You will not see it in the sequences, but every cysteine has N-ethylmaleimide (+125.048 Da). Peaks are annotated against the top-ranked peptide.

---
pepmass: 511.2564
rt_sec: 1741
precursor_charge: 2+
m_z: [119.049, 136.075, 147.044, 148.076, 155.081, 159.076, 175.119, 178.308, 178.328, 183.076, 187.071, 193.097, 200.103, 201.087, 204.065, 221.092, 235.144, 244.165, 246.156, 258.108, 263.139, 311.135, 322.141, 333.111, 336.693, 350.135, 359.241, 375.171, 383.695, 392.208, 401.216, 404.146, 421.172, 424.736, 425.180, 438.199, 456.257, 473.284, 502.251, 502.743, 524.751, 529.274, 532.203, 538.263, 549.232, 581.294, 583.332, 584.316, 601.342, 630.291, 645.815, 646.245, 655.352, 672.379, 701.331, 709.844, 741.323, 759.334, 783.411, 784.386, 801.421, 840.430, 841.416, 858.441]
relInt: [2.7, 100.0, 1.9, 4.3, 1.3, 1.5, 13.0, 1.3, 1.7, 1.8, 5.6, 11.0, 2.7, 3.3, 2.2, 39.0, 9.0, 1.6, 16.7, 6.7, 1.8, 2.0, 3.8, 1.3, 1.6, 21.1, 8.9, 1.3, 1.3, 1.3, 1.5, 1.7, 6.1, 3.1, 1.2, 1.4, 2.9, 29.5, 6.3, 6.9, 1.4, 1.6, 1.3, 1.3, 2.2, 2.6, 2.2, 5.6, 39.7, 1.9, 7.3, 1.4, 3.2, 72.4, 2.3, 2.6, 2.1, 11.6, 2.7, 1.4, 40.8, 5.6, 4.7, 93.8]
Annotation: 175.119 y1 | 246.156 y2 | 359.241 y3 | 473.284 y4 | 601.342 y5 | 672.379 y6 | 336.693 y6++ | 801.421 y7 | 401.216 y7++ | 858.441 y8 | 221.092 b2 | 350.135 b3 | 421.172 b4 | 549.232 b5 | 456.257 y4-NH3 | 584.316 y5-NH3 | 655.352 y6-NH3 | 783.411 y7-H2O | 392.208 y7-H2O++ | 840.430 y8-H2O | 841.416 y8-NH3 | 532.203 b5-NH3 | 646.245 b6-NH3 | 759.334 b7-NH3 | 193.097 a2 | 322.141 a3 | 502.251 precursor-H2O++ | 502.743 precursor-NH3++ | 159.076 internal GE-CO | 183.076 internal EA-H2O | 187.071 internal GE | 200.103 internal AQ | 201.087 internal EA | 258.108 internal GEA | 136.075 imm. Y
Peptide call: YGEAQNLAR
Confidence: confident, 99%
Modified residues: none; Molecular formula: C43H68N14O15; Monoisotopic mass: 1020.4989 Da; Cleavages seen: 8 of 8; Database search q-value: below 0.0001; Precursor neutral mass: 1020.498 Da; Order not fixed by the main ion series: none

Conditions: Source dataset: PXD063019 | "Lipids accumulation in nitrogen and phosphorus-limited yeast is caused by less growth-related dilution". The study covers Yarrowia lipolytica and Rhodotorula toruloides. Conditions of this sample: strain: IFO0880; material: cells; method: label-free data-dependent acquisition, Orbitrap Fusion Lumos. Digested with trypsin. Fragmentation was done with HCD.